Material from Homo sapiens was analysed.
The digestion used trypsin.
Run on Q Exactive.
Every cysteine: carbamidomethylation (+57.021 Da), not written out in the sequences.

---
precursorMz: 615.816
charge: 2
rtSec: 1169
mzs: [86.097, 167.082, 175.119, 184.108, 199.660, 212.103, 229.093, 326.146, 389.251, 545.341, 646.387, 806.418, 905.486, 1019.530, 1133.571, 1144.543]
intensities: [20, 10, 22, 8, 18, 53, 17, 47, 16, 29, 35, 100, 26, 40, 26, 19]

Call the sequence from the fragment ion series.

The precursor ion (m/z 615.816, charge 2+) has a neutral mass of 1229.617 Da.

y series, reading in from the C-terminus, initial value water plus a proton (19.018):
y1 175.119: +156.101 = R
y3 389.251: +214.132 = tentatively L/I + T, order unknown
y? 545.341: +156.090 = tentatively R, or G + V, order unknown
y? 646.387: +101.046 = T
y? 806.418: +160.031 = C(+57.02)
y? 905.486: +99.068 = V
y? 1019.530: +114.044 = N
y? 1133.571: +114.041 = N
Remainder from the last y ion to MH+: 97.05 = P

b ions in order from the N-terminus, measured from a proton (1.007):
b2 212.103: +211.096 = tentatively N + P, order unknown
b3 326.146: +114.043 = N

Combined: PNNVCT<156.090><214.132>R. These steps give only the mass of each gap.

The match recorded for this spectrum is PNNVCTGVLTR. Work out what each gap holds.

Gap 156.090 -> GV (156.090)
Gap 214.132 -> LT (214.132)
Its calculated mass is 1229.619 Da, and the precursor gives 1229.617.

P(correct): 0.99
Identified fragments:
175.119	y1
389.251	y3
545.341	y5
646.387	y6
806.418	y7
905.486	y8
1019.530	y9
1133.571	y10
212.103	b2
326.146	b3
184.108	a2
229.093	internal-NN
86.097	Imm-L/I